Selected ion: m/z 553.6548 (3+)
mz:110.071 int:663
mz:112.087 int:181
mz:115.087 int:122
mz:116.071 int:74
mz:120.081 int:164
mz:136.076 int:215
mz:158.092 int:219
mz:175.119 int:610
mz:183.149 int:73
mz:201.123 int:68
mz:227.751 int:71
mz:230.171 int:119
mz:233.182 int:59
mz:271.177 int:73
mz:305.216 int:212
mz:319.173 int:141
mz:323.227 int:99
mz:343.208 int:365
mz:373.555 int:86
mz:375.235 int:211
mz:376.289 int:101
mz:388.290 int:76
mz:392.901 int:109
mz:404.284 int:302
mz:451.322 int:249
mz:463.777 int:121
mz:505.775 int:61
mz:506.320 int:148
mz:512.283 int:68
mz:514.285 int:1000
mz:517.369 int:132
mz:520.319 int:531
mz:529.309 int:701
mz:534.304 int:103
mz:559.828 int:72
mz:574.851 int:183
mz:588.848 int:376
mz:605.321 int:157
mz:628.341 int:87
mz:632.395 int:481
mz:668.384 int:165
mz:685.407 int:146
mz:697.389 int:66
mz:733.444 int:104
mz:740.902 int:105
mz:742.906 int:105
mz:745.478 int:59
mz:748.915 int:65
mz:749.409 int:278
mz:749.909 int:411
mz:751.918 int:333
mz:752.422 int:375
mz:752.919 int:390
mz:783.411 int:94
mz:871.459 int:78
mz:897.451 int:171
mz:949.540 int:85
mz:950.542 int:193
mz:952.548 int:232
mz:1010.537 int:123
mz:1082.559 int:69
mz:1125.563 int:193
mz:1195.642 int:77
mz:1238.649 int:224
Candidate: (+304.21)-VIDLNDRPIGSR - 99%
Formula: C65[13C]7H124N20[15N]2O22 | Backbone bonds with an ion: 8 of 11 | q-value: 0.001 | From protein: RNA-binding protein 12 (RBM12, Q9NTZ6) | Position in protein: 914-925 | Measured neutral mass: 1657.943 Da | Order taken from the database: N5-D6, P8-I9, G10-S11
Explained peaks: 175.119 [y1]; 319.173 [y3]; 529.309 [y5]; 685.407 [y6]; 343.208 [y6++]; 514.285 [y9++]; 628.341 [y11++]; 404.284 [b1]; 517.369 [b2]; 632.395 [b3]; 745.478 [b4]; 158.092 [y1-NH3]; 512.283 [y5-NH3]; 668.384 [y6-NH3]; 783.411 [y7-NH3]; 897.451 [y8-NH3]; 1010.537 [y9-NH3]; 505.775 [y9-NH3++]; 1125.563 [y10-NH3]; 1238.649 [y11-NH3]; 376.289 [a1]; 112.087 [R-NH3 immonium]; 305.216 [cleaved tag]

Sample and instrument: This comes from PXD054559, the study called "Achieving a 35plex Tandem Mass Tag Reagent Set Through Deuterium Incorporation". Taxon: Homo sapiens. Sample conditions: material: cells. The protein sample was treated with trypsin for digestion. Ions fragmented via HCD.